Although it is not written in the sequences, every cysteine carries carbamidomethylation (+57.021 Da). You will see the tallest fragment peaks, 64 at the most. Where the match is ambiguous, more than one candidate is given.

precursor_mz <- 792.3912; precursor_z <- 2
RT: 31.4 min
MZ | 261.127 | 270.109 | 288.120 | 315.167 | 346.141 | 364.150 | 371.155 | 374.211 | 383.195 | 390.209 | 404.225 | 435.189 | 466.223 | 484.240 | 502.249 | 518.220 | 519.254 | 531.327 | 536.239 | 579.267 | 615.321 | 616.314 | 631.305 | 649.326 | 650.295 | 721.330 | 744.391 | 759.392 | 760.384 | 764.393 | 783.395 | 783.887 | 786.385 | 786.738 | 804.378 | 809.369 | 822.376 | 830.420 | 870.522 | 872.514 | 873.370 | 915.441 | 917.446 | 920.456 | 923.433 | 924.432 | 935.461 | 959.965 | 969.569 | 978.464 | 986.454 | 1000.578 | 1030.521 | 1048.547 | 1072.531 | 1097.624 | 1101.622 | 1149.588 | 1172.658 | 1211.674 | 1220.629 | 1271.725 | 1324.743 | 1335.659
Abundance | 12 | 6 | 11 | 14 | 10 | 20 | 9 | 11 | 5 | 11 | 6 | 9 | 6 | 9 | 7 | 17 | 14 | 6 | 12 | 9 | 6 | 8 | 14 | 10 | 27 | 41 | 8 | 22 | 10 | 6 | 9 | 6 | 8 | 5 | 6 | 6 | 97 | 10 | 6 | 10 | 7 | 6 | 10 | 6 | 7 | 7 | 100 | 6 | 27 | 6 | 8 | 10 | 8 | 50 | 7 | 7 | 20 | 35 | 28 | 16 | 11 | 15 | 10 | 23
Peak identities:
390.209 → y4
519.254 → y5
650.295 → y6
721.330 → y7
822.376 → y8
935.461 → y9
1048.547 → y10
1149.588 → y11
1220.629 → y12
1335.659 → y13
364.150 → b3
435.189 → b4
536.239 → b5
649.326 → b6
804.378 → y8-H2O
917.446 → y9-H2O
346.141 → b3-H2O
518.220 → b5-H2O
631.305 → b6-H2O
744.391 → b7-H2O
783.395 → prec-H2O^2+
783.887 → prec-NH3^2+
270.109 → TDA-H2O internal
288.120 → TDA internal
Proposed peptide: FTDATLLTAMESAGR
Confidence: firm
Bond coverage: 10 of 14; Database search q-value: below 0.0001; Order not fixed by the main ion series: F1-T2, S12-R15

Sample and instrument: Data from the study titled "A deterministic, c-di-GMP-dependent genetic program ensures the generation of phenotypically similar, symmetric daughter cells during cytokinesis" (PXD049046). Sample organism: Myxococcus xanthus. Sample details: material: cells; treatment: biotin 100 µM and cephalexin 35 µg/ml; time: 4 h; medium: 1% CTT liquid medium; extract: streptavidin enrichment of biotinylated proteins, on-bead tryptic digest. For digestion, trypsin was used. Acquisition: HCD on Orbitrap Exploris 480.